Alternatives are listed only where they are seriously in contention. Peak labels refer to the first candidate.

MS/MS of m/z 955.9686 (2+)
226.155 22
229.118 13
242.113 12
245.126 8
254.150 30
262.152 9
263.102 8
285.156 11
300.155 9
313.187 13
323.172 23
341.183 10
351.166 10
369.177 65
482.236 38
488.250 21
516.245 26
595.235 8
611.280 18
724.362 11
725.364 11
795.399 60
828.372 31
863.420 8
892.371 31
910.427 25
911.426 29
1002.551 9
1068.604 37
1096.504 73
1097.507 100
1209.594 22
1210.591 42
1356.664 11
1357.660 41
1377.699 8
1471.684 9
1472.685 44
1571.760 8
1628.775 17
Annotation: y2 +SR at 262.152; y4 +GY at 482.236; y5 +E at 611.280; y6 +I at 724.362; y7 +A at 795.399; y8 +D at 910.427; y9 +W at 1096.504; y10 +I at 1209.594; y11 +F at 1356.664; y12 +D at 1471.684; b4 at 341.183; y2-17 at 245.126; b4-18 at 323.172; a4 at 313.187; internal-SPG at 242.113; internal-PGV at 254.150; internal-DAI at 300.155; internal-PGVD at 369.177; internal-PGVDF at 516.245
Plausible peptides: {"VSPGVDFIWDAIEGYSR": 0.99}
Modifications: none | Measured neutral mass: 1909.923 Da | Peptide ends: one end was not made by the enzyme

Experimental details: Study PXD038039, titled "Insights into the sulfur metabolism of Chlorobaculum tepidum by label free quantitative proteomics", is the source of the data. The sample originates from Chlorobaculum tepidum TLS. Sample details: material: whole cell lysate; time: 20 hours post incubation. The enzyme used for digestion was trypsin. Fragmented using HCD.